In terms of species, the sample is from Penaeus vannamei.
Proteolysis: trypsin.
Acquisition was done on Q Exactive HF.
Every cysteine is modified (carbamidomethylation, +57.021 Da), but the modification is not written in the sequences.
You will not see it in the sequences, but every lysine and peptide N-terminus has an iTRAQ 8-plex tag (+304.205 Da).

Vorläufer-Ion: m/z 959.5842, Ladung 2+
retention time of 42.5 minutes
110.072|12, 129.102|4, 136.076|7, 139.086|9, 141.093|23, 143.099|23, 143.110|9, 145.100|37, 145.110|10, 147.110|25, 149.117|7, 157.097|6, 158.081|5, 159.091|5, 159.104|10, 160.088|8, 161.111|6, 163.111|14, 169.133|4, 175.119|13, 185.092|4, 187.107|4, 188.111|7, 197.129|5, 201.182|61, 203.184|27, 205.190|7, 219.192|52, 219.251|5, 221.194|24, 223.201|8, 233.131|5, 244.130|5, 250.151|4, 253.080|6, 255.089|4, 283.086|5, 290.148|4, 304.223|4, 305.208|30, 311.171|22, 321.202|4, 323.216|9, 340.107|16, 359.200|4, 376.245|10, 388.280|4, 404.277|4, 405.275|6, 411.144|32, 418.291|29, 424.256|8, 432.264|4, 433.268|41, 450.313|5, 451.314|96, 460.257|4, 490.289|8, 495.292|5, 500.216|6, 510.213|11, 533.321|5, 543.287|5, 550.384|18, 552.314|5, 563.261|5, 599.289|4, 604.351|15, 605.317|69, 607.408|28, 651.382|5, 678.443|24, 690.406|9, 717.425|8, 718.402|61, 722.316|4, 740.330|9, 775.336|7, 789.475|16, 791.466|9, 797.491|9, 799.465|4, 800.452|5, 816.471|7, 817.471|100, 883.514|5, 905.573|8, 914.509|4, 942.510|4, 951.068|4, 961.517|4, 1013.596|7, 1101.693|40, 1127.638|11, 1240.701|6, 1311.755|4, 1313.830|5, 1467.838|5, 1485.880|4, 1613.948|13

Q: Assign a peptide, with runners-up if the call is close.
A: QGDLVPVNIAGVK
Estimated confidence: 99%

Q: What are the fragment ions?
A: int(GV-CO) at 129.10; int(GV) at 157.10; int(VP-CO) at 169.13; int(VP) at 197.13; int(PVN) at 311.17; a1 at 405.28; int(PVNI) at 424.26; b1 at 433.27; y1 at 451.31; b2 at 490.29; int(PVNIA) at 495.29; y2 at 550.38; int(PVNIAG) at 552.31; b3 at 605.32; y3 at 607.41; y4 at 678.44; a4 at 690.41; b4 at 718.40; a5 at 789.48; b5-H2O at 799.47; b5-NH3 at 800.45; b5 at 817.47; y6 at 905.57; b6 at 914.51; precursor-NH3++ at 951.07; b7 at 1013.60; y8 at 1101.69; b8 at 1127.64; b9 at 1240.70; b10 at 1311.76; y10 at 1313.83; b12 at 1467.84; y12 at 1485.88

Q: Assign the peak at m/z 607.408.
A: m/z 607.408 = y3; the last 3 residues (GVK), charge 1+.

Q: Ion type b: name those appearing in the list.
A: b1, b2, b3, b4, b5, b6, b7, b8, b9, b10 and b12.

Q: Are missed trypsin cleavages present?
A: Missed cleavages: none.

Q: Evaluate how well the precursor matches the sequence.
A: By calculation the m/z is 959.5827, which means an error of +1.6 ppm.